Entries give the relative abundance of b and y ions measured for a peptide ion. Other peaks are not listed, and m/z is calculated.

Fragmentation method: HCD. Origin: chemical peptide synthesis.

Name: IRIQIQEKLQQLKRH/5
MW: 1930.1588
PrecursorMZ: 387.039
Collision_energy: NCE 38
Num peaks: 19
156.077 709 y1
256.171 16 b4^2
270.192 999 b2
277.182 32 y4^2
312.178 242 y2
383.277 193 b3
405.241 64 y6^2
440.273 338 y3
461.783 145 y7^2
511.335 419 b4
525.830 97 y8^2
553.357 274 y4
590.352 32 y9^2
624.419 32 b5
654.381 48 y10^2
681.415 226 y5
809.474 210 y6
922.558 129 y7
1050.653 32 y8

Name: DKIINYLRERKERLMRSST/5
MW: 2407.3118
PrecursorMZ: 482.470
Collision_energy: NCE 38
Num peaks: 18
120.066 487 y1
207.098 24 y2
244.129 317 b2
357.213 244 b3
421.903 171 y10^3
425.732 146 y7^2
464.917 49 y11^3
520.295 73 b12^3
554.301 146 y9^2
554.646 49 y13^3
572.329 195 b13^3
573.319 122 b9^2
609.000 146 y14^3
632.351 195 y10^2
647.015 999 y15^3
651.370 463 b10^2
684.709 901 y16^3
694.355 122 y6

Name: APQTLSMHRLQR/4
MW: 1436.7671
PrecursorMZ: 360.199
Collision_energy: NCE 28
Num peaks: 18
169.097 50 b2
175.119 90 y1
237.145 50 y5^3
280.826 30 y6^3
286.685 60 y4^2
303.178 30 y2
309.836 60 y7^3
347.531 20 y8^3
355.214 509 y5^2
381.213 20 y9^3
398.203 30 b4
416.262 40 y3
420.735 380 y6^2
456.251 170 y11^3
464.251 999 y7^2
520.793 260 y8^2
571.317 380 y9^2
635.346 240 y10^2

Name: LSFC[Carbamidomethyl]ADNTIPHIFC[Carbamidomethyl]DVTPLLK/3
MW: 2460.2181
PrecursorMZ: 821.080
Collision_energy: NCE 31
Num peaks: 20
147.113 280 y1
201.123 330 b2
260.197 240 y2
348.192 60 b3
470.334 559 y4
571.381 60 y5
670.450 60 y6
671.863 230 y11^2
720.389 979 y12^2
884.477 160 y15^2
941.990 210 y16^2
945.507 190 y8
977.509 420 y17^2
1057.524 280 y18^2
1092.576 350 y9
1131.058 90 y19^2
1174.574 180 y20^2
1205.660 260 y10
1342.719 50 y11
1439.771 999 y12

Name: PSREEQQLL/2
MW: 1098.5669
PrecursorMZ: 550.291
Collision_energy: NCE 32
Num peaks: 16
132.102 140 y1
185.092 20 b2
245.186 190 y2
300.143 50 b5^2
341.193 70 b3
364.172 430 b6^2
373.245 10 y3
428.201 949 b7^2
470.236 70 b4
484.743 80 b8^2
599.278 240 b5
727.337 729 b6
855.396 999 b7
915.489 20 y7
968.480 130 b8
1002.521 60 y8

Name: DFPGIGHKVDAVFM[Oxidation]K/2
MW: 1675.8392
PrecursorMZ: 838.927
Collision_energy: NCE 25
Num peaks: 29
147.113 40 y1
263.103 20 b2
294.148 110 y2
417.177 60 b4
441.217 130 y3
530.261 40 b5
545.789 10 y9^2
574.300 40 y10^2
587.282 10 b6
611.322 120 y5
630.842 30 y11^2
659.353 10 y12^2
692.356 40 b13^2
707.879 999 y13^2
724.341 30 b7
726.349 40 y6
765.874 80 b14^2
781.413 470 y14^2
825.417 40 y7
852.436 30 b8
951.505 40 b9
953.512 30 y8
1066.532 90 b10
1090.571 30 y9
1137.569 20 b11
1147.593 100 y10
1236.637 80 b12
1317.698 20 y12
1383.706 20 b13

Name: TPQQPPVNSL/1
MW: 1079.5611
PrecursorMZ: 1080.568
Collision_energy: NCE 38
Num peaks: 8
199.108 70 b2
219.134 30 y2
327.166 90 b3
333.177 70 y3
455.225 100 b4
529.298 230 y5
552.278 10 b5
626.351 999 y6

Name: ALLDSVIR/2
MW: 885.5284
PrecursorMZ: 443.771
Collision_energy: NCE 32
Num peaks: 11
175.119 160 y1
185.128 360 b2
288.203 50 y2
298.213 20 b3
351.711 10 y6^2
387.271 50 y3
413.239 10 b4
474.303 549 y4
589.330 719 y5
702.414 999 y6
815.499 30 y7

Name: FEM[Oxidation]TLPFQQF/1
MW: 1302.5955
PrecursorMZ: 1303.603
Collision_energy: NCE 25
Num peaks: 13
294.145 10 y2
422.203 40 y3
424.154 20 b3
525.201 40 b4
569.272 10 y4
638.285 90 b5
666.325 999 y5
735.338 10 b6
779.409 60 y6
882.407 30 b7
1010.465 50 b8
1027.492 20 y8
1138.524 50 b9

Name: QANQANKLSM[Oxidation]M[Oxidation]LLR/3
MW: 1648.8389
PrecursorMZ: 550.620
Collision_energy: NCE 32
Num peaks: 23
175.119 518 y1
200.103 370 b2
274.665 74 y4^2
288.203 333 y2
314.146 611 b3
348.183 148 y5^2
391.699 148 y6^2
401.287 333 y3
448.241 92 y7^2
512.288 407 y8^2
548.323 444 y4
569.310 684 y9^2
604.828 962 y10^2
668.857 259 y11^2
695.358 278 y5
725.879 555 y12^2
738.371 130 b13^2
761.397 259 y13^2
782.390 999 y6
895.474 426 y7
1023.569 55 y8
1137.612 37 y9
1208.649 55 y10